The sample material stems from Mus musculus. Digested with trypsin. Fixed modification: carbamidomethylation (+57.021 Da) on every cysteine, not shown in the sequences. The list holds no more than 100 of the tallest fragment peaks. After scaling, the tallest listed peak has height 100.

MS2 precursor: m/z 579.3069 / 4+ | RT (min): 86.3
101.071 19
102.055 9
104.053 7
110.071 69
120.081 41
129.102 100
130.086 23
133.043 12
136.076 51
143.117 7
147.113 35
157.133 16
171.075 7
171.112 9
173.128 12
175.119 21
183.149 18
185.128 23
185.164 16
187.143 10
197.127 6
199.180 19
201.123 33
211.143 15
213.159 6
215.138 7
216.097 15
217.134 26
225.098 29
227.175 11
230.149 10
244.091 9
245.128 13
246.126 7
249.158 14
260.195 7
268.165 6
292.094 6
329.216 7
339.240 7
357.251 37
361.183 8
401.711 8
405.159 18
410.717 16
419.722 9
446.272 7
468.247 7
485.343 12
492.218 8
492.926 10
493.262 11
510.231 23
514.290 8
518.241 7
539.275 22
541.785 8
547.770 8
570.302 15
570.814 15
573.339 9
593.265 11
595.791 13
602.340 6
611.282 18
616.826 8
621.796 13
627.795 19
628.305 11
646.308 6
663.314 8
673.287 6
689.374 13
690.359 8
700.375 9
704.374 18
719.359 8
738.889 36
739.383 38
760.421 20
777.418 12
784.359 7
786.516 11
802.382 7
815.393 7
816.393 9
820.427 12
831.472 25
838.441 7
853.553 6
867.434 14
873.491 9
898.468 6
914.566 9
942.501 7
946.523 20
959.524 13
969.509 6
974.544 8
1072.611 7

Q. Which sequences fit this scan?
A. HSIGDTKVPFCLQSCVKPLK
Est. probability: 0.99

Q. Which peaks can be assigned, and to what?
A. 101.071 imm Q | 110.071 imm H | 120.081 imm F | 129.102 y1-H2O+ | 130.086 y1-NH3+ | 133.043 imm C(cam) | 147.113 y1+ | 225.098 b2+ | 260.195 y2+ | 329.216 int. TKV | 339.240 y3-H2O+ | 357.251 y3+ | 361.183 b7-H2O++ | 405.159 int. PFC | 410.717 b8-H2O++ | 419.722 b8++ | 468.247 b9++ | 485.343 y4+ | 492.218 b5-H2O+ | 492.926 y12+++ | 493.262 y12+++ isotope | 510.231 b5+ | 518.241 int. PFCL | 541.785 b10++ | 593.265 b6-H2O+ | 602.340 y15+++ | 611.282 b6+ | 616.826 y10++ | 621.796 b11++ | 690.359 y11++ | 738.889 y12++ | 739.383 b7+ | 820.427 b8-H2O+ | 831.472 y7+ | 838.441 b8+ | 942.501 y8-NH3+ | 959.524 y8+ | 1072.611 y9+